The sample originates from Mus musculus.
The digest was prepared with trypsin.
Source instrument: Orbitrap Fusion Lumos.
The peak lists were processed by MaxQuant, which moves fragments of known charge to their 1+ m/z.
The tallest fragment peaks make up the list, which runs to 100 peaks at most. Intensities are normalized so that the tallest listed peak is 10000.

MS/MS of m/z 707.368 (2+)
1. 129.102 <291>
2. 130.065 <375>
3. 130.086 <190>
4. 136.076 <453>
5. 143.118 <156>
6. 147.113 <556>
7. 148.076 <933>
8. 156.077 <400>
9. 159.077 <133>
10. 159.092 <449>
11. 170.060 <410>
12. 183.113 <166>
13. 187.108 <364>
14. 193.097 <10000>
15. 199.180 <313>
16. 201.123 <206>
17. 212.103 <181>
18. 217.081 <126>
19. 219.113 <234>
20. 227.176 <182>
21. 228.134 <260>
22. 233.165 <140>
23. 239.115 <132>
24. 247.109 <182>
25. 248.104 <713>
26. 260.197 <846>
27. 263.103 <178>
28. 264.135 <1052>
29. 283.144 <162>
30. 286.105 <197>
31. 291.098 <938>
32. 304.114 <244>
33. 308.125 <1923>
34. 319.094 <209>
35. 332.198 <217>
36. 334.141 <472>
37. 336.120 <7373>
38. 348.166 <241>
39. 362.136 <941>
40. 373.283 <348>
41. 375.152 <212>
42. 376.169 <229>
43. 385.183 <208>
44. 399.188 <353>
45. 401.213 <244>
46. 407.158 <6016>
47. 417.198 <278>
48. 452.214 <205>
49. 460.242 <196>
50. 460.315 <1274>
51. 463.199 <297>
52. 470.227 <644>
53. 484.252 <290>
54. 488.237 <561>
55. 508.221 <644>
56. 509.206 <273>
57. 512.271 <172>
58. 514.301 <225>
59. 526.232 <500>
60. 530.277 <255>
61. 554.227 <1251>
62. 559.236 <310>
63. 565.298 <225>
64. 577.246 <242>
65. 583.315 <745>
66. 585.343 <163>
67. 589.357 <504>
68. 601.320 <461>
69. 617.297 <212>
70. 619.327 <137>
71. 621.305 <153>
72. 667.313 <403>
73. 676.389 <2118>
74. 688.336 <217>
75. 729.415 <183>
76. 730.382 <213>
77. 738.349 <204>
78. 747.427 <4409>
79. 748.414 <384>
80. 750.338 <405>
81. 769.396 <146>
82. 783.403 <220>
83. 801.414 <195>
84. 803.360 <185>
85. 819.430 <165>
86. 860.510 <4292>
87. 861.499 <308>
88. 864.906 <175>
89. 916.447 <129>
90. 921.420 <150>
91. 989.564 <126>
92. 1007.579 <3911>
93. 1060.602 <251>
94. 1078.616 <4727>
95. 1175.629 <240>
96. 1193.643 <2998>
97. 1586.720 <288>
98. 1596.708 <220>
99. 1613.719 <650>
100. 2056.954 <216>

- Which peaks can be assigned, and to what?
  147.11: y1
260.20: y2
373.28: y3
460.32: y4
589.36: y5
676.39: y6
747.43: y7
860.51: y8
1007.58: y9
1078.62: y10
1193.64: y11
336.12: b2
407.16: b3
554.23: b4
667.31: b5
738.35: b6
129.10: y1-H2O
130.09: y1-NH3
729.42: y7-H2O
989.56: y9-H2O
1060.60: y10-H2O
1175.63: y11-H2O
193.10: a1
308.13: a2
526.23: a4
159.08: int(AS)
183.11: int(SL-H2O)
199.18: int(LI-CO)
201.12: int(SL)
217.08: int(SE)
219.11: int(AF)
227.18: int(LI)
286.11: int(SES-H2O)
304.11: int(SES)
332.20: int(AFL)
334.14: int(DAF)
375.15: int(ASES)
417.20: int(SESL)
136.08: Imm-Y

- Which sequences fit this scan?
  [Carbamidomethyl]-YDAFLASESLIK, highly likely

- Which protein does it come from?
  Large ribosomal subunit protein uL1 (Rpl10a, P53026), residues 107 to 118.